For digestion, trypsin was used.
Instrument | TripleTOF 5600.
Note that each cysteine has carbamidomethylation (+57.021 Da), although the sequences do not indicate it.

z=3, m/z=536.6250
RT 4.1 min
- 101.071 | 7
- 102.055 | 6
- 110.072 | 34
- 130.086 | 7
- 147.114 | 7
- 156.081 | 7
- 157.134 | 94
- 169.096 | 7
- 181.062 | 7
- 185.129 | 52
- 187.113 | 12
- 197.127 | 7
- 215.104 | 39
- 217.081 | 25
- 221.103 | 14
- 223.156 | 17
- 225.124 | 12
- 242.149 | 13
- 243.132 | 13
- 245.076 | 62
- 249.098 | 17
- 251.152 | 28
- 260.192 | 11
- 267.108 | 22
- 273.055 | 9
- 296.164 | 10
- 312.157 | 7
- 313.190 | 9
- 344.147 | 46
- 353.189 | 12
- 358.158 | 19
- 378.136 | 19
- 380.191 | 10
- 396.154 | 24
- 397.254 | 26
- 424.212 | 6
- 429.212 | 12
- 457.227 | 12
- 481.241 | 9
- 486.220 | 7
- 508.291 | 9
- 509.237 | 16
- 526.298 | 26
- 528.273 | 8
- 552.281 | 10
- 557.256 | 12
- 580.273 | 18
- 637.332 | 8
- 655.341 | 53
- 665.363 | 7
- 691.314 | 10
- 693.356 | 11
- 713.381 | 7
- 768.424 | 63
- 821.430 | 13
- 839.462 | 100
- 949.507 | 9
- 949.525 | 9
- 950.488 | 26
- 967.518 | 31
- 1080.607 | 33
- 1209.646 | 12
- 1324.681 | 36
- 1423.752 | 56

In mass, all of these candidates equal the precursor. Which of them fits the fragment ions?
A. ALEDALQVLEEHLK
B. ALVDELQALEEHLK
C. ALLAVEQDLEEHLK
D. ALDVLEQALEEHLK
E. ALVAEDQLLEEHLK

Select B (ALVDELQALEEHLK). Per candidate, the matched b and y ions number 8 for A, 14 for B, 8 for C, 11 for D and 9 for E.

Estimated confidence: 99%
Ion assignments:
- imm(Q), 101.071
- imm(E), 102.055
- imm(H), 110.072
- y1-NH3+, 130.086
- y1+, 147.114
- a2+, 157.134
- b2+, 185.129
- VD internal, 215.104
- DE-CO internal, 217.081
- HL-CO internal, 223.156
- EL-H2O internal, 225.124
- LQ internal, 242.149
- EL internal, 243.132
- DE internal, 245.076
- EH-H2O internal, 249.098
- HL internal, 251.152
- y2+, 260.192
- EH internal, 267.108
- LQA internal, 313.190
- VDE internal, 344.147
- DEL internal, 358.158
- EHL internal, 380.191
- EEH internal, 396.154
- y3+, 397.254
- LVDE internal, 457.227
- DELQ internal, 486.220
- y4-H2O+, 508.291
- LEEH internal, 509.237
- y4+, 526.298
- b5+, 528.273
- y5-H2O+, 637.332
- y5+, 655.341
- y6+, 768.424
- y7+, 839.462
- y8-H2O+, 949.507
- y8-NH3+, 950.488
- y8+, 967.518
- y9+, 1080.607
- y10+, 1209.646
- y11+, 1324.681
- y12+, 1423.752